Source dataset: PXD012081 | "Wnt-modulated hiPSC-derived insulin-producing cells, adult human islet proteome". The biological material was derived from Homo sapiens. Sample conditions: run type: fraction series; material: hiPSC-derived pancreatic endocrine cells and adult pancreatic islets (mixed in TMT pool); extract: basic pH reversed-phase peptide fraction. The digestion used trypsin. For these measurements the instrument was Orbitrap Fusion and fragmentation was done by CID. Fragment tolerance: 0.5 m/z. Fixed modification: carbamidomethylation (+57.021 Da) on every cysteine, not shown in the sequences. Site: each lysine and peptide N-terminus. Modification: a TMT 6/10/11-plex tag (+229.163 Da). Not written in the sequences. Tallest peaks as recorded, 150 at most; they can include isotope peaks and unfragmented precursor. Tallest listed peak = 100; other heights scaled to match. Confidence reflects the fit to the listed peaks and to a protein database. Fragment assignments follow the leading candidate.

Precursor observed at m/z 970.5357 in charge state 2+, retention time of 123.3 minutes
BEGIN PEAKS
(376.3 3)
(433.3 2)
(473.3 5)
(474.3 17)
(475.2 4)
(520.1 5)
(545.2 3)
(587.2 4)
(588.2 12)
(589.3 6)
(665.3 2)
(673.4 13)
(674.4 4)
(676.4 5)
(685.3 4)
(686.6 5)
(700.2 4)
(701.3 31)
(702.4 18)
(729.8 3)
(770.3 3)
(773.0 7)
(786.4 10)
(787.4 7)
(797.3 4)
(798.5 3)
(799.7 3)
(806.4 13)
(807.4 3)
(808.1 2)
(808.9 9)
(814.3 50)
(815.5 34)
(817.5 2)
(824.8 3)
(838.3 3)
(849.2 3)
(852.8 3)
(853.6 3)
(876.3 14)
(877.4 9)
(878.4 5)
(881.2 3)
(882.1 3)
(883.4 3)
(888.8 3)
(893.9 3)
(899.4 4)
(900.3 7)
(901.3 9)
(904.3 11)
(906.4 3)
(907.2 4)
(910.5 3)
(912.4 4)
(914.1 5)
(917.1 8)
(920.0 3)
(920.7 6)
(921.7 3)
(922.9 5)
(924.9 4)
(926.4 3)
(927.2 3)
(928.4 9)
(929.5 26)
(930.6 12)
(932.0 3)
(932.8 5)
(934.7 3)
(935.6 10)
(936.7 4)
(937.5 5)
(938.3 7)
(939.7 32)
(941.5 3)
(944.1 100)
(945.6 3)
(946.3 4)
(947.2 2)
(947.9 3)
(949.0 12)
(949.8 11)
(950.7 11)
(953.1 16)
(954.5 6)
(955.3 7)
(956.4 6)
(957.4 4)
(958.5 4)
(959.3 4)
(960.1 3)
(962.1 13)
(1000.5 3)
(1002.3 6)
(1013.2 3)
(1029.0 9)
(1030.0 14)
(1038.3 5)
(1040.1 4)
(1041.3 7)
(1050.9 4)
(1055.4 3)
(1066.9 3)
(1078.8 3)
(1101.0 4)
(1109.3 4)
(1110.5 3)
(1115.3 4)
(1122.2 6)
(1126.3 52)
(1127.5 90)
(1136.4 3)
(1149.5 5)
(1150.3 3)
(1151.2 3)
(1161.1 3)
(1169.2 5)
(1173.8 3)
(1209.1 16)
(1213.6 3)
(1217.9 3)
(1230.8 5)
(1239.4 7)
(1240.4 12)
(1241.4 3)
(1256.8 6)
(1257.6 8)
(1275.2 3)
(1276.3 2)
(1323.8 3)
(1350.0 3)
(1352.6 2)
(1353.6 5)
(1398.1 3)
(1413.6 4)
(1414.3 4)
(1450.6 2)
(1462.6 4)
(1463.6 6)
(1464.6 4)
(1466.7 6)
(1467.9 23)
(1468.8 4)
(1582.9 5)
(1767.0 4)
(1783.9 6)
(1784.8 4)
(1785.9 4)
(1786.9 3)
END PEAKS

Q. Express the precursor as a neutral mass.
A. Computed: 1939.057 Da. Method: (m/z − 1.00728) × 2.

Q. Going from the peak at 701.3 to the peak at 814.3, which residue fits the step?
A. The spacing comes out at 113.0. That corresponds to leucine or isoleucine (L/I), residue mass 113.1.

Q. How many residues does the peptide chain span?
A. A total of 15 residues.

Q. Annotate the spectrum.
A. 545.2 [y5], 1126.3 [y10], 588.2 [b3 +EDN], 701.3 [b4 +L], 814.3 [b5 +I], 673.4 [a4], 786.4 [a5], 474.3 [y4 or b2], 589.3 [b3+i], 702.4 [b4+i], 815.5 [b5+i]

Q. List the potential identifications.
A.
* EDNLIPEQINASIVR | very high